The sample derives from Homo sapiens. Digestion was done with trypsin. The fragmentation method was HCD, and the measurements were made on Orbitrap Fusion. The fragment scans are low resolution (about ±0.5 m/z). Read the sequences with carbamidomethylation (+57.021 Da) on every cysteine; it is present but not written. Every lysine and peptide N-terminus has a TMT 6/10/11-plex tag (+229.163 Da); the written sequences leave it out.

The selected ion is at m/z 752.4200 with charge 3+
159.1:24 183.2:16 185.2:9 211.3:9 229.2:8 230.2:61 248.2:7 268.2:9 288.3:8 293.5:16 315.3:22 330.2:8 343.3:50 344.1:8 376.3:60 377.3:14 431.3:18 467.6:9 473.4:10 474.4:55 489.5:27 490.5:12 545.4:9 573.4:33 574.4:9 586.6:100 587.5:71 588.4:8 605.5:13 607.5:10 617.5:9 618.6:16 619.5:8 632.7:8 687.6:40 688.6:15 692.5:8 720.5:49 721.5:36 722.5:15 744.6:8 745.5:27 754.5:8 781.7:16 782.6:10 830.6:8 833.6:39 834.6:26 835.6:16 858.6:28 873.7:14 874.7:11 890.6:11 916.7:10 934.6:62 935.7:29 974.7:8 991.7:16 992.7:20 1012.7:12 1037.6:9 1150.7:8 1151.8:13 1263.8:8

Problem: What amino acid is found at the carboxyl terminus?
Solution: K, lysine.

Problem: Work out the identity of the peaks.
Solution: 376.3: y1 +K; 489.5: y2 +L; 586.6: y3 +P; 687.6: y4 +T; 873.7: y5 +W; 974.7: y6 +T; 573.4: b4; 720.5: b5 +F; 833.6: b6 +L; 916.7: b7-H2O; 1263.8: b10-H2O; 632.7: b10-H2O^2; 474.4: a3; 934.6: b7 or y14^2; 159.1: immonium W; 377.3: y1 iso1; 574.4: b4 iso1; 688.6: y4 iso1; 834.6: b6 iso1

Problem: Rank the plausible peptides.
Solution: SANAFLTPSYTWTPLK (high, 99%)